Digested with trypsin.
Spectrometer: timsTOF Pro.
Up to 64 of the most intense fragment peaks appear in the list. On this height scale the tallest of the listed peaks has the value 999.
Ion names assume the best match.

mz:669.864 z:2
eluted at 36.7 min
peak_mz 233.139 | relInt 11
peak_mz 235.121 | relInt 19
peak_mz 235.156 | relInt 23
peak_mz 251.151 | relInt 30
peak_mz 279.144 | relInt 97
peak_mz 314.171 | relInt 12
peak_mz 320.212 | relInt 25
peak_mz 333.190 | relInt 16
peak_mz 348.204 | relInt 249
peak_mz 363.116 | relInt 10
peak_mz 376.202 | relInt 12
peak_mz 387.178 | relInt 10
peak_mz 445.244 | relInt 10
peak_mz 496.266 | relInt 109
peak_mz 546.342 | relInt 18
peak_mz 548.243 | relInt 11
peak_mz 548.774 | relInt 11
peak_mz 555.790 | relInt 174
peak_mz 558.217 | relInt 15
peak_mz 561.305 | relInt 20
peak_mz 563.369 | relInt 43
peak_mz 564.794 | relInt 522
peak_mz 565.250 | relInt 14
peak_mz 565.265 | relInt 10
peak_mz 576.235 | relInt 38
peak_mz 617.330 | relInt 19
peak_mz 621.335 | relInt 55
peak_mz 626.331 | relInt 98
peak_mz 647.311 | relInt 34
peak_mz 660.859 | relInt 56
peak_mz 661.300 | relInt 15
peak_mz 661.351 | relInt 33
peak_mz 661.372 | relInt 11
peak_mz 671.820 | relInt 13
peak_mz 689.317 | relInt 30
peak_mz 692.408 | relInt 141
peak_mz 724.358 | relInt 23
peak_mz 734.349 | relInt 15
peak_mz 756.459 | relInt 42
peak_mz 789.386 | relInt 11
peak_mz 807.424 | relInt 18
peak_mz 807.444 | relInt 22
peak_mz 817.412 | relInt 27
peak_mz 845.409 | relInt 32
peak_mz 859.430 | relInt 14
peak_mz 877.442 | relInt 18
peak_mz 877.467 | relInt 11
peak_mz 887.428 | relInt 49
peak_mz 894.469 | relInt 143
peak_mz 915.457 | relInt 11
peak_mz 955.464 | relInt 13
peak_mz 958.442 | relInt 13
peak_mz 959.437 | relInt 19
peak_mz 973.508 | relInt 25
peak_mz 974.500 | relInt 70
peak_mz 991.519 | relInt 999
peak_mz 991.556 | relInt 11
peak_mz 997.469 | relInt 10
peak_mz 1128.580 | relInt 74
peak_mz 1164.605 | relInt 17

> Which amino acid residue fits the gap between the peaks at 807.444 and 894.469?
That is a gap of 87.025, so it matches serine (S) (residue mass 87.032).

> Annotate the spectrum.
mz,ion
563.369,y4
692.408,y5
807.444,y6
894.469,y7
991.519,y8
496.266,y8++
1128.580,y9
564.794,y9++
621.335,y10++
348.204,b3
647.311,b6
1164.605,b10
546.342,y4-NH3
877.442,y7-NH3
973.508,y8-H2O
974.500,y8-NH3
555.790,y9-H2O++
320.212,a3
660.859,precursor-H2O++
661.351,precursor-NH3++
235.121,int(HP)
251.151,int(IH)
689.317,int(PSDEFL)

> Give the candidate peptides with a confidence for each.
{"PIHPSDEFLKR": 0.99}

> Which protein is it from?
glutamate dehydrogenase [NAD(P)(+)] (XAT740_LOCUS24103, A0A814X4G0, Adineta ricciae), residues 483 to 493; it is shared, with other genes numbering 6.

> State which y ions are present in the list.
y4, y5, y6, y7, y8, y9 and y10.

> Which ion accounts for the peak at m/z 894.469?
The signal at m/z 894.469 is annotated y7: the last 7 residues (SDEFLKR), charge 1+.

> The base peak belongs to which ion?
The peak at m/z 991.519 is assigned to y8, which represents the last 8 residues (PSDEFLKR), charge 1+.